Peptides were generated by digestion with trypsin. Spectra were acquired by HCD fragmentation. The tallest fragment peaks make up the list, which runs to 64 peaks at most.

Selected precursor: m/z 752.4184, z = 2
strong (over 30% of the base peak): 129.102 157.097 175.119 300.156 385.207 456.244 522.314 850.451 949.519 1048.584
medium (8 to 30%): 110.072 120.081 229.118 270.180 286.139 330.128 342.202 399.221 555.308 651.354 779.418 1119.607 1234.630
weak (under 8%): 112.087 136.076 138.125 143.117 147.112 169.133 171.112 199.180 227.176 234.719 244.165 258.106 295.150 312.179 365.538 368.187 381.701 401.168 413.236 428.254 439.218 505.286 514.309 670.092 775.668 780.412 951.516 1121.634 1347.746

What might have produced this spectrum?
{"(carb)-ILDAVVAQEPLHR": "almost certain"}

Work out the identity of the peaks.
mz,ion
110.072,H immonium
112.087,R-17 immonium
129.102,a_1
143.117,AV-28 internal
157.097,b_1
171.112,AV internal
175.119,y_1
229.118,LD internal
258.106,QE internal
270.180,b_2
286.139,DAV internal
295.150,y_2-17
300.156,LDA internal
312.179,y_2
381.701,y_6-17^2+
385.207,b_3
399.221,LDAV internal
456.244,b_4
505.286,y_4-17
522.314,y_4
555.308,b_5
651.354,y_5
779.418,y_6
850.451,y_7
949.519,y_8
1048.584,y_9
1347.746,y_12

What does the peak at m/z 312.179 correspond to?
m/z: 312.179 | Ion: y_2 | Description: the last 2 residues (HR), charge 1+

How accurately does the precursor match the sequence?
m/z calculated: 752.4175. Resulting error: +1.1 ppm.